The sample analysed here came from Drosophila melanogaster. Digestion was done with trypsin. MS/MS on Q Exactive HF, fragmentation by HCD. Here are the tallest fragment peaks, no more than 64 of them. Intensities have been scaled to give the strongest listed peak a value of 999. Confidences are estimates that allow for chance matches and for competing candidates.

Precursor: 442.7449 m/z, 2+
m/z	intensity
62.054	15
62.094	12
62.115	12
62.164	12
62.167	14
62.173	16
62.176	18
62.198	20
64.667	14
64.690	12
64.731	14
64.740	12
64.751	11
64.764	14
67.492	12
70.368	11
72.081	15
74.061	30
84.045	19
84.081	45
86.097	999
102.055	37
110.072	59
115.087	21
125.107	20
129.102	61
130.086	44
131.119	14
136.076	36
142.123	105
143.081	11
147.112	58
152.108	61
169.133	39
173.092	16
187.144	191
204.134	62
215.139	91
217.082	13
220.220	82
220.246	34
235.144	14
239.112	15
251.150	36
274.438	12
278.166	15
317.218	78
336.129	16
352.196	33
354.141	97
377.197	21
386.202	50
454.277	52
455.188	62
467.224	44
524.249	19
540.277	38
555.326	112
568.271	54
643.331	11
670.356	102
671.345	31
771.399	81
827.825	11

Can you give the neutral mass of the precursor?
Neutral mass = 2 × (m/z − 1.00728) = 883.475 Da.

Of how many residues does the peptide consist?
8 amino acid residues.

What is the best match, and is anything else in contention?
LTN[Deamidated]THLGK
Estimated probability: 0.99
Next best: none

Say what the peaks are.
immonium L/I	86.097
a2	187.144
y5	555.326
y6	670.356
internal N[Deamidated]TH	354.141
b2	215.139
y7	771.399
y3	317.218
internal TN[Deamidated]TH	455.188
y2	204.134
y1-H2O	129.102
immonium H	110.072
y1	147.112
b5	568.271
y4	454.277
y7^2	386.202
immonium K-NH3	84.081
internal N[Deamidated]THL	467.224
y1-NH3	130.086
a5	540.277
internal HL	251.150
internal THL	352.196
immonium T	74.061
y7-H2O^2	377.197
internal N[Deamidated]TH-H2O	336.129
y5^2	278.166
internal TH	239.112
internal TN[Deamidated]	217.082